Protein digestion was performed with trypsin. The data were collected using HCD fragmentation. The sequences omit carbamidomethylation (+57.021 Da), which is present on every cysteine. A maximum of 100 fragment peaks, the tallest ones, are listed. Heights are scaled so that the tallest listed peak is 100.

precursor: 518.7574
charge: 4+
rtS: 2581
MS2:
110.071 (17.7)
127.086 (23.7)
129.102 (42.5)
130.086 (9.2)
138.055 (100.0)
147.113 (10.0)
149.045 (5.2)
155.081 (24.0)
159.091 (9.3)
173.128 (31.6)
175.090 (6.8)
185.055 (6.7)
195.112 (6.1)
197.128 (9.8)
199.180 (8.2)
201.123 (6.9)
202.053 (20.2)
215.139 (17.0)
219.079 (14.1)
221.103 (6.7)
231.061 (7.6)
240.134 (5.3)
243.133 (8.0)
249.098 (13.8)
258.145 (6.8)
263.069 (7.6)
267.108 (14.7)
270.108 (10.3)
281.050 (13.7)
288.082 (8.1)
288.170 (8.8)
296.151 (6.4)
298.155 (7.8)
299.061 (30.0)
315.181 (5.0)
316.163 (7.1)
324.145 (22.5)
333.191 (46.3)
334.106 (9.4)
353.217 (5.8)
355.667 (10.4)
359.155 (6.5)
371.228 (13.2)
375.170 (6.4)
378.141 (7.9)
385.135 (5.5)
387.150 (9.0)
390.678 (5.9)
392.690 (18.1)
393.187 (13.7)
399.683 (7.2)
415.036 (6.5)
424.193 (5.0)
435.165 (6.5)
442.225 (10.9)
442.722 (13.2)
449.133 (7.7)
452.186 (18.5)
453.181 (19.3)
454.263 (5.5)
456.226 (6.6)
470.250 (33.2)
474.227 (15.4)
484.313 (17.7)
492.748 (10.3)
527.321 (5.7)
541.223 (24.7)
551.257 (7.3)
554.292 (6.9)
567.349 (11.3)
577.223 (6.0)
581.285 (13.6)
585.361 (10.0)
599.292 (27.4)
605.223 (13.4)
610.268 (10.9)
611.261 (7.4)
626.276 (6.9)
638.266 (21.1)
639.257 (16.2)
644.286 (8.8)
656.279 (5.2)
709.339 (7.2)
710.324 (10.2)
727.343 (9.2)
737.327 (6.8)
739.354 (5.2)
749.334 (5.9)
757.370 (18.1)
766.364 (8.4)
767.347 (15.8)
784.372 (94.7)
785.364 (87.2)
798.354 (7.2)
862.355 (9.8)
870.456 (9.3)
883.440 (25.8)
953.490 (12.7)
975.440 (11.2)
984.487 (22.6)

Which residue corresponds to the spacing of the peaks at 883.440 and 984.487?
The step is 101.047; threonine (T) has residue mass 101.048 and matches it.

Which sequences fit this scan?
AM(ox)DDGVKELLTVGQEHWK - 99%

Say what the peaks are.
110.07 immonium H
129.10 y1-H2O
130.09 y1-NH3
147.11 y1
155.08 b2-CH4SO
159.09 immonium W
219.08 b2
240.13 int TVG-H2O
258.15 int TVG
270.11 b3-CH4SO
288.08 int DDG
315.18 y2-H2O
316.16 y2-NH3
333.19 y2
334.11 b3
353.22 int KEL-H2O
355.67 y5-NH3++
371.23 int KEL
385.14 b4-CH4SO
387.15 int DDGV
392.69 y6++
442.23 y7++
449.13 b4
452.19 int GQEH
470.25 y3
484.31 int KELL
492.75 y8++
541.22 b6-CH4SO
577.22 a6
581.29 y4-H2O
599.29 y4
605.22 b6
709.34 y5-H2O
710.32 y5-NH3
766.36 y6-H2O
767.35 y6-NH3
784.37 y6
862.36 b8
883.44 y7
975.44 b9
984.49 y8